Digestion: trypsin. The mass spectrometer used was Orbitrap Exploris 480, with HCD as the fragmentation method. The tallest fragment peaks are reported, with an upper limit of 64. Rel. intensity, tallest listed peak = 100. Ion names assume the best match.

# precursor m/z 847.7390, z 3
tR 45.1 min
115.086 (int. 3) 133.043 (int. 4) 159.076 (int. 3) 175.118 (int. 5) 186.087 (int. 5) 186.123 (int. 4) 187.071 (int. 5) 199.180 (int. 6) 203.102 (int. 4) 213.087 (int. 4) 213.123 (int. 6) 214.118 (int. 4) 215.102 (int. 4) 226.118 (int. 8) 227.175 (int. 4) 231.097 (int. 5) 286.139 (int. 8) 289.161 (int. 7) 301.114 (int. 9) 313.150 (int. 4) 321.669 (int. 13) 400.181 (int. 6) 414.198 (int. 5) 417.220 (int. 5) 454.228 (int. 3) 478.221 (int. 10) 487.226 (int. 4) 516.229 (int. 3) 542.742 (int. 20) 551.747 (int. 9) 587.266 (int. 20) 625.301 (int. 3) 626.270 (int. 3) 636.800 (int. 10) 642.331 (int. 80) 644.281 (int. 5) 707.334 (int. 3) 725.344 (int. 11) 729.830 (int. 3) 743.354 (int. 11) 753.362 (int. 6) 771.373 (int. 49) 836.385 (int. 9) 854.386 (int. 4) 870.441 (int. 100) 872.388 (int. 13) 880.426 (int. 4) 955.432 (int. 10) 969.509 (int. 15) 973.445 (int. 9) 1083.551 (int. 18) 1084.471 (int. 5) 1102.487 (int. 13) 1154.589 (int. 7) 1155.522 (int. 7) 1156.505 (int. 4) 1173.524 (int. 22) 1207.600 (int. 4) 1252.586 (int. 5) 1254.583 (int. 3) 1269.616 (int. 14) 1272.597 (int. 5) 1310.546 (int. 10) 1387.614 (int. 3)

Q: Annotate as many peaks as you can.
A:
  175.118 y1 +R
  289.161 y3 +GG
  417.220 y4 +Q
  642.331 y6 +PQ
  321.669 y6^2
  771.373 y7 +E
  870.441 y8 +V
  969.509 y9 +V
  1083.551 y10 +N
  1154.589 y11 +A
  1269.616 y12 +D
  313.150 b3 +SPQ
  414.198 b4 +T
  644.281 b6 +ET
  743.354 b7 +V
  973.445 b9 +ET
  1102.487 b10 +E
  1173.524 b11 +A
  1272.597 b12 +V
  1387.614 b13 +D
  625.301 y6-NH3
  753.362 y7-H2O
  1252.586 y12-NH3
  725.344 b7-H2O
  854.386 b8-H2O
  955.432 b9-H2O
  1084.471 b10-H2O
  1155.522 b11-H2O
  1156.505 b11-NH3
  1254.583 b12-H2O
  159.076 internal DA-CO
  186.087 internal AN
  186.123 internal NV-CO
  187.071 internal DA
  203.102 internal TE-CO
  213.087 internal TE-H2O
  214.118 internal NV
  215.102 internal VD
  226.118 internal PQ
  231.097 internal TE
  286.139 internal AVD
  301.114 internal DAN
  400.181 internal VDAN
  454.228 internal VEPQ

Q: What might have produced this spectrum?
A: SPQTETVETEAVDANVVEPQQGGR
Est. probability: 90%
Could also be: PSQTETVETEAVDANVVEPQQGGR (prob. 5%)